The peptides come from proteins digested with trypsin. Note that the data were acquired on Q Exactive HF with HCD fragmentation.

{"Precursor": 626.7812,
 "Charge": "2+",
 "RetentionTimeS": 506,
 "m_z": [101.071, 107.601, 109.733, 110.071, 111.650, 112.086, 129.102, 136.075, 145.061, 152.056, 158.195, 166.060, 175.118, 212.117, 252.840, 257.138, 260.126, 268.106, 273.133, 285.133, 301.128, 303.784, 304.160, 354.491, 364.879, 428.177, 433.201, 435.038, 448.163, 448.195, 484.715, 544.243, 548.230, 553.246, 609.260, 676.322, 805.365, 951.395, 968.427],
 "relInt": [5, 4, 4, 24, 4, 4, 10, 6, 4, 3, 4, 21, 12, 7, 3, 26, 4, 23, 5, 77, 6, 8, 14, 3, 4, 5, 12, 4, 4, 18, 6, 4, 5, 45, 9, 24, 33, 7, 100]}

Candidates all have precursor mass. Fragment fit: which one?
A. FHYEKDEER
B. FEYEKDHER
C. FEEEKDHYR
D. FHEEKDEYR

The peptide is FHYEKDEER (A). For the b and y ions, the match counts are 11 for A, 3 for B, 2 for C and 5 for D.

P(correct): 99%
Matched peaks: 175.118 is y1+, 304.160 is y2+, 433.201 is y3+, 548.230 is y4+, 676.322 is y5+, 805.365 is y6+, 968.427 is y7+, 484.715 is y7++, 553.246 is y8++, 285.133 is b2+, 448.195 is b3+, 951.395 is y7-NH3+, 544.243 is y8-H2O++, 257.138 is a2+, 273.133 is HY-CO internal, 301.128 is HY internal, 110.071 is immonium H, 112.086 is immonium R-NH3, 136.075 is immonium Y